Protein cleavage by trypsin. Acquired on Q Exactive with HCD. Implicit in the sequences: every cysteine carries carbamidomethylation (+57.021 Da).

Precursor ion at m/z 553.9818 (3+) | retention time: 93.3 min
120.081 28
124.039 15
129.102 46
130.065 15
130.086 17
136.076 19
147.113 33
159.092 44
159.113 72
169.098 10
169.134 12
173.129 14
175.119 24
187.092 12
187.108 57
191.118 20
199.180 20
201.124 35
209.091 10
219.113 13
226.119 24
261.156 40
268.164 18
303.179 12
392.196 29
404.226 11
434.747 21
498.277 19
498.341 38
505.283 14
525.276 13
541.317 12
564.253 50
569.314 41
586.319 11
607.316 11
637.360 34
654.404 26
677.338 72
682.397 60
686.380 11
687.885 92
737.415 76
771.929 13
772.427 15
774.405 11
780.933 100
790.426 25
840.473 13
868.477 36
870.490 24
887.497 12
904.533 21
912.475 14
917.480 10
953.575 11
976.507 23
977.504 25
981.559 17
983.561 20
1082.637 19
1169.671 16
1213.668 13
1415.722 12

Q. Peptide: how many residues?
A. Peptide length = 15 residues.

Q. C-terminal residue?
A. It is lysine (K).

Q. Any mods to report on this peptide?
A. No, none.

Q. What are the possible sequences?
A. VSVTIRPGMTLLMNK
Chance of being right: 0.99

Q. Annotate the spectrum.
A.
129.102 → y1-H2O
130.086 → y1-NH3
147.113 → y1
159.113 → a2
169.098 → b2-H2O
187.108 → b2
261.156 → y2
268.164 → b3-H2O
392.196 → y3
505.283 → y4
637.360 → y11++
687.885 → y12++
737.415 → y13++
771.929 → y14-H2O++
772.427 → y14-NH3++
780.933 → y14++

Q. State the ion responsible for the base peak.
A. m/z: 780.933 | Ion: y14++ | Description: the last 14 residues (SVTIRPGMTLLMNK), charge 2+

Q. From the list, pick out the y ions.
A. y1, y2, y3, y4, y11, y12, y13 and y14.

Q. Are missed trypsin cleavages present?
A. Missed sites: 0.

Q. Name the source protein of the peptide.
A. D-dopachrome decarboxylase (Ddt, O35215), residues 38 to 52 (other genes whose proteins hold it: 1).